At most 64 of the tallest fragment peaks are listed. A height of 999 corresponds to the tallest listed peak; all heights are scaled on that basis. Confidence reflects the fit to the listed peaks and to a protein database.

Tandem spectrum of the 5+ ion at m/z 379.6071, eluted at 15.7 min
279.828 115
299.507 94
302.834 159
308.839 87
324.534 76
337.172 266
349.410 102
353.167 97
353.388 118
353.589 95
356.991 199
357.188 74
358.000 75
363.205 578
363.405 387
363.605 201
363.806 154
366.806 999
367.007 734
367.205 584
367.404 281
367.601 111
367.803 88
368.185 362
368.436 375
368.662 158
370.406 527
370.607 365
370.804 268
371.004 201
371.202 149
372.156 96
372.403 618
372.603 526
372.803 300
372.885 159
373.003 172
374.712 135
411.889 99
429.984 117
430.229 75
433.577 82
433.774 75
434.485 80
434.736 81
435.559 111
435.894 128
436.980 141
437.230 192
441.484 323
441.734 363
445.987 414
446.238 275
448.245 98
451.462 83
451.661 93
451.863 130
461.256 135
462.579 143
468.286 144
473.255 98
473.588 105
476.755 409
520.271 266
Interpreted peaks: y7(2+) at 448.25; y8(2+) +G at 476.76; y9(2+) +S at 520.27; parent-CH4SO(5+) at 366.81; parent-CH4SO(5+) 13C at 367.01; parent-CH4SO(5+) 13C2 at 367.21; parent-CH4SO(5+) 13C3 at 367.40
Match: (ac)-ANKRKGGTSGNKFRM(ox)AL (confidence 60%)
Neutral mass: 1892.999 Da

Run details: The analysed material came from Chlamydomonas reinhardtii. Experimental condition: run type: fraction series; strain: UTEX 90; material: whole-cell native extract; treatment: DSSO crosslinking (0.5 mM, 1 hour); extract: size exclusion chromatography fraction of native extract; fraction: SEC fraction 16. Digestion protease: chymotrypsin. Tandem mass spectra were obtained on Orbitrap Fusion Lumos by means of CID fragmentation.